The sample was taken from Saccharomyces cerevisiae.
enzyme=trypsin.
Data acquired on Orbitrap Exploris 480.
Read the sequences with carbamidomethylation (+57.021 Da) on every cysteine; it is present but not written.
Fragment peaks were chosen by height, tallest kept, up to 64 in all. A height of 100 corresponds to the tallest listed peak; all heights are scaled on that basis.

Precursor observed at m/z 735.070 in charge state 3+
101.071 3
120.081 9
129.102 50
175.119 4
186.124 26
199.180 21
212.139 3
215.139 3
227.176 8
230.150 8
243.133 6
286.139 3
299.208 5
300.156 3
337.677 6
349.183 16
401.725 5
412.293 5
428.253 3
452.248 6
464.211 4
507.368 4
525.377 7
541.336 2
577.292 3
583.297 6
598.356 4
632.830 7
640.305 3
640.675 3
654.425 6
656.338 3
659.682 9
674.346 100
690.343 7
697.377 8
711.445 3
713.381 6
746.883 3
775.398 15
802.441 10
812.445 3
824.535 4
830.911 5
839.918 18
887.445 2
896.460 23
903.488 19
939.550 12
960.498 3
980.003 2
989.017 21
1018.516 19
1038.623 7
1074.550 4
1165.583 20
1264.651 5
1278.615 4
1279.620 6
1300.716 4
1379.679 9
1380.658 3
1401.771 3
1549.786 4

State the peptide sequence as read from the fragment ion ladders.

The precursor appears at m/z 735.070 with charge 3+; its neutral mass is 2202.188 Da.

y ions in order from the C-terminus, measured from water plus a proton (19.018):
y1 175.119: +156.101 = R
y3 349.183: +174.064 = maybe S + S
y4 464.211: +115.028 = D
y5 577.292: +113.081 = L/I
y6 674.346: +97.054 = P
y7 802.441: +128.095 = K
y8 903.488: +101.047 = T
y9 1018.516: +115.028 = D
y10 1165.583: +147.067 = F
y11 1264.651: +99.068 = V
y12 1379.679: +115.028 = D
y14 1549.786: +170.107 = perhaps A + V, or G + L/I (order unknown)
Delta (MH+ - last y): 653.41 = an unread stretch

b ions, from the N-terminus, starting at a proton (1.007):
b2 227.176: +226.169 = maybe L/I + L/I
b4 412.293: +185.117 = perhaps G + K (order unknown)
b5 525.377: +113.084 = L/I
b6 654.425: +129.048 = E
b7 711.445: +57.020 = G
b9 939.550: +228.105 = perhaps D + L/I, or E + V, or M + P, or N + N (order unknown)
b10 1038.623: +99.073 = V
b12 1300.716: +262.093 = perhaps D + F, or M + M (order unknown)
b13 1401.771: +101.055 = T

b 711.445 plus y 1379.679 differs from the neutral mass plus two protons by 113.08 = L/I

Reading, N- to C-terminus: {226.169}{185.117}LEGLDVFDTKPLD{174.064}R (unresolved stretches are given as masses). Each L may be isoleucine.

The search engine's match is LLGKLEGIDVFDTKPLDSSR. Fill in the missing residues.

LL accounts for the 226.169 gap (calc. 226.168).
GK accounts for the 185.117 gap (calc. 185.116).
SS accounts for the 174.064 gap (calc. 174.064).
The peptide's calculated mass is 2202.190 Da.

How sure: 99%
Peak identities:
mz,ion
120.08,imm F
175.12,y1
186.12,GK internal
199.18,a2
212.14,TK-18 internal
215.14,LE-28 internal
227.18,b2
230.15,TK internal
243.13,LE internal
286.14,GID internal
299.21,LGK internal
300.16,LEG internal
337.68,y6(2+)
349.18,y3
401.73,y7(2+)
412.29,b4
428.25,GKLE internal
452.25,y8(2+)
464.21,y4
507.37,b5-18
525.38,b5
577.29,y5
583.30,y10(2+)
632.83,y11(2+)
640.68,y17(3+)
654.43,b6
656.34,y6-18
659.68,y18(3+)
674.35,y6
690.34,y12(2+)
697.38,y19(3+)
711.45,b7
746.88,y13(2+)
775.40,y14(2+)
802.44,y7
830.91,y15-18(2+)
839.92,y15(2+)
896.46,y16(2+)
903.49,y8
939.55,b9
960.50,y17(2+)
989.02,y18(2+)
1018.52,y9
1038.62,b10
1165.58,y10
1264.65,y11
1300.72,b12
1379.68,y12
1401.77,b13
1549.79,y14